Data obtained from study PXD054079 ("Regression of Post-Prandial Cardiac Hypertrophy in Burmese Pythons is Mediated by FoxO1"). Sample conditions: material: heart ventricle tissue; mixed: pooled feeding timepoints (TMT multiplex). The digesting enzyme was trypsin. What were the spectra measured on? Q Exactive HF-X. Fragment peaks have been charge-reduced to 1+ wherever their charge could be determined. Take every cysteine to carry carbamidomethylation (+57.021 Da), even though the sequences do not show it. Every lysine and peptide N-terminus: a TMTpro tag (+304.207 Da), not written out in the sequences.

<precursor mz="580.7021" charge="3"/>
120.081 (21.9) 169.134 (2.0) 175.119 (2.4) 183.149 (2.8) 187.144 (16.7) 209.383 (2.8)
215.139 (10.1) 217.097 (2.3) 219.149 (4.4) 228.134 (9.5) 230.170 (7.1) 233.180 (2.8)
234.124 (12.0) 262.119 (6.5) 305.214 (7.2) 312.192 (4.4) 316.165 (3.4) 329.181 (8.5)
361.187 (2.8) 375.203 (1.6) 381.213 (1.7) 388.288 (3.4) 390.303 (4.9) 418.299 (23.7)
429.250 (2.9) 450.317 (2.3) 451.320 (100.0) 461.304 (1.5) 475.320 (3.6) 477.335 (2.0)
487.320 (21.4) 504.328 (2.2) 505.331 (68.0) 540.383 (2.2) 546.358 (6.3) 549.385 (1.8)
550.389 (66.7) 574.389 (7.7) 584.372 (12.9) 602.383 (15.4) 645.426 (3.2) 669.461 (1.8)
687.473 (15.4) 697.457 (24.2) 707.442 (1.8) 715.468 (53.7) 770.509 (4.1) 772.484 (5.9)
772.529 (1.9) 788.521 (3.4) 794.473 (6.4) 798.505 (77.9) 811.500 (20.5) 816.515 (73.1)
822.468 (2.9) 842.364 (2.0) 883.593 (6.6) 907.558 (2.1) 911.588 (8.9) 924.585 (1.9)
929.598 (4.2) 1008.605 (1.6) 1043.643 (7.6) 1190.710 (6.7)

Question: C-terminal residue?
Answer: That is lysine (K).

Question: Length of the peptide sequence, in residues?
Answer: 10 amino acid residues.

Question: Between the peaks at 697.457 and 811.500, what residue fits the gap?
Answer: Observed 114.043, residue mass 114.043, matched to asparagine (N).

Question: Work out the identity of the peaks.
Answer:
y1 +K: 451.320
y2 +V: 550.389
y3 +F: 697.457
y4 +N: 811.500
y5 +I: 924.585
b1 +L: 418.299
b2 +S: 505.331
b3 +P: 602.383
b4 +I: 715.468
b5 +T: 816.515
b6 +I: 929.598
b7 +N: 1043.643
b8 +F: 1190.710
y4-NH3: 794.473
y5-NH3: 907.558
y6-NH3: 1008.605
b2-H2O: 487.320
b3-H2O: 584.372
b5-H2O: 798.505
b6-H2O: 911.588
a1: 390.303
a2: 477.335
a3: 574.389
a4: 687.473
a5: 788.521
IT-CO internal: 187.144
IT internal: 215.139
IN internal: 228.134
NF-CO internal: 234.124
NF internal: 262.119
PIT internal: 312.192
TIN internal: 329.181
NFV internal: 361.187
INF internal: 375.203
imm(F): 120.081
cleaved tag: 305.214

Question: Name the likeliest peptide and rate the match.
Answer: LSPITINFVK 99%

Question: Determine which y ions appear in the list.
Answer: y1, y2, y3, y4 and y5.

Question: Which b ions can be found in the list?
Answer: b1, b2, b3, b4, b5, b6, b7 and b8.

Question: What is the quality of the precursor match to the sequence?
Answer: theoretical_mz=580.7020; error=+0.1 ppm.